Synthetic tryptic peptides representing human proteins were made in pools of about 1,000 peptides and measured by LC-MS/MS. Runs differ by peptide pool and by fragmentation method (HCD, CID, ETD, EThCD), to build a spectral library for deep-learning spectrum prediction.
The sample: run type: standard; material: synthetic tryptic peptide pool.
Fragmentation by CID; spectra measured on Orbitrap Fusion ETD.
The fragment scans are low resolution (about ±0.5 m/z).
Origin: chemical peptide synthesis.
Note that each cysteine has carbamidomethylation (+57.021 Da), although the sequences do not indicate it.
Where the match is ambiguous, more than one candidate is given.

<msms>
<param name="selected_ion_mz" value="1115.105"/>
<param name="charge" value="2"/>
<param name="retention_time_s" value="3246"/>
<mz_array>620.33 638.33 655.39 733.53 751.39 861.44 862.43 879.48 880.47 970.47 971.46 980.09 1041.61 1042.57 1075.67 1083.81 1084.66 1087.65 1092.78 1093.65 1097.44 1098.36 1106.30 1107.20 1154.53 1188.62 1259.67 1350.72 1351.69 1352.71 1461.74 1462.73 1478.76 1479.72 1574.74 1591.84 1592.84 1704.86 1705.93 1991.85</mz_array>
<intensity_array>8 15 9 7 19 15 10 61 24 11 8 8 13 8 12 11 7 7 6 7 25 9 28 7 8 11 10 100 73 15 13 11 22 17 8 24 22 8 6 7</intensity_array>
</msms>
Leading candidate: HTSQAILQPVLAAEDFTIFK
ID confidence: 90%
Formula: C103H161N25O30
Monoisotopic mass: 2228.1841 Da
Share of listed intensity explained: 81%
Cleavages seen: 7 of 19
Cleavage: one end was not made by the enzyme
Residues whose order the peaks leave open: H1-I6, P9-V10, A13-D15, F16-K20
Assigned peaks: 620.33 -> b6-H2O; 638.33 -> b6; 655.39 -> y5; 733.53 -> b7-H2O; 751.39 -> b7; 861.44 -> b8-H2O; 879.48 -> b8; 880.47 -> b8 M+1; 970.47 -> y8; 971.46 -> y8 M+1; 1041.61 -> y9; 1042.57 -> y9 M+1; 1075.67 -> b10; 1106.30 -> parent-H2O 2+; 1154.53 -> y10; 1188.62 -> b11; 1259.67 -> b12; 1350.72 -> y12; 1351.69 -> y12 M+1; 1461.74 -> y13-NH3; 1462.73 -> y13-NH3 M+1; 1478.76 -> y13; 1479.72 -> y13 M+1; 1591.84 -> y14; 1592.84 -> y14 M+1; 1704.86 -> y15 or b16-NH3